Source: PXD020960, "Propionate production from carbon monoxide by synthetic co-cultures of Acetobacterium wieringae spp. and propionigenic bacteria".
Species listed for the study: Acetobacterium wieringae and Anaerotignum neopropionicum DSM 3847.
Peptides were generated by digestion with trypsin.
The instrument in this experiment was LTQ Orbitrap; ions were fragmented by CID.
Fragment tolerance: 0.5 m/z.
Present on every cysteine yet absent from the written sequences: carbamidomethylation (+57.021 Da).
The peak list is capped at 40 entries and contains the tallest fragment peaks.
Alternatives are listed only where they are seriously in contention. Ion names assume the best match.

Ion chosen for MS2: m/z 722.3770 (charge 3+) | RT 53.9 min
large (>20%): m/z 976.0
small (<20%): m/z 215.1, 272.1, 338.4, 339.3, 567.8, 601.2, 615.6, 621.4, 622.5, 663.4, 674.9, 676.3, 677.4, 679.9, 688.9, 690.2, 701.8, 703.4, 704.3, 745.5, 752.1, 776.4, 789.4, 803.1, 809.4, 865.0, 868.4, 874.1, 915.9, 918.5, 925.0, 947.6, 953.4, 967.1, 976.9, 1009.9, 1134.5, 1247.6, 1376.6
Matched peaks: 676.3 (y6) | 338.4 (y6^2) | 789.4 (y7 +L) | 918.5 (y8 +E) | 752.1 (y13^2) | 809.4 (y14^2 +D) | 874.1 (y15^2 +E) | 947.6 (y16^2 +F) | 976.0 (y17^2 +G) | 272.1 (b3 +TLG) | 776.4 (b7) | 1134.5 (b10 +KDD) | 1247.6 (b11 +L) | 1376.6 (b12 +E) | 745.5 (b13^2 +L) | 803.1 (b14^2 +D) | 868.4 (b15^2 +M) | 925.0 (b16^2 +I) | 953.4 (b17^2 +G) | 1009.9 (b18^2 +L) | 967.1 (y17-H2O^2) | 679.9 (b12-H2O^2) | 677.4 (y6 isotope)
First choice: TLGFEDLKDDLELDMIGLK (0.99)
Molecular formula: C96H157N21O33S; Precursor mass error: +5.5 ppm; Explained intensity: 85%; Species: Anaerotignum neopropionicum; Measured neutral mass: 2164.109 Da; Residues the ladder does not order: T1-L2, K8-D10